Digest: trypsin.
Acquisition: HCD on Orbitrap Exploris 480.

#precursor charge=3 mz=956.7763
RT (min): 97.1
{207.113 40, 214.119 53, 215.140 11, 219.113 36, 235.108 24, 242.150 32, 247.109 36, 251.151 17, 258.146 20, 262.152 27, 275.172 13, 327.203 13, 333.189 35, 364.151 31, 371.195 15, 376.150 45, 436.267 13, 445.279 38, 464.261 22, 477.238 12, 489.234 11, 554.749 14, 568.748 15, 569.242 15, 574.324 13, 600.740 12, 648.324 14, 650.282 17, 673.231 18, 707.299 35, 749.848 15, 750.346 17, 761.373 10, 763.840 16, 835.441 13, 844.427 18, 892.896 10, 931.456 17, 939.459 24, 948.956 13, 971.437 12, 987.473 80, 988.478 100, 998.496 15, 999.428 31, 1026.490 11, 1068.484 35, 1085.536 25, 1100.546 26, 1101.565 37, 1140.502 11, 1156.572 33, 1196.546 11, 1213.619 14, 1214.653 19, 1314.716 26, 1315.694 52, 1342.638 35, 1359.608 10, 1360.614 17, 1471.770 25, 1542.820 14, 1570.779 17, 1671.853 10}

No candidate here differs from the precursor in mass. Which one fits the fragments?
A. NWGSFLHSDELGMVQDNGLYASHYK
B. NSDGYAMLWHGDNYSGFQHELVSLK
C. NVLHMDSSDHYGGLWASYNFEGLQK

The answer is C. The b and y ion matches total 0 for A, 1 for B and 16 for C.

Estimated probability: 99%
Peaks accounted for:
214.119 b2
258.146 y2-NH3
275.172 y2
327.203 b3
436.267 a4
445.279 y4
464.261 b4
568.748 b10 2+
574.324 y5
650.282 b11 2+
707.299 b13 2+
763.840 b14 2+
835.441 y7
998.496 y8
999.428 b9
1068.484 y9-NH3
1085.536 y9
1156.572 y10
1342.638 y11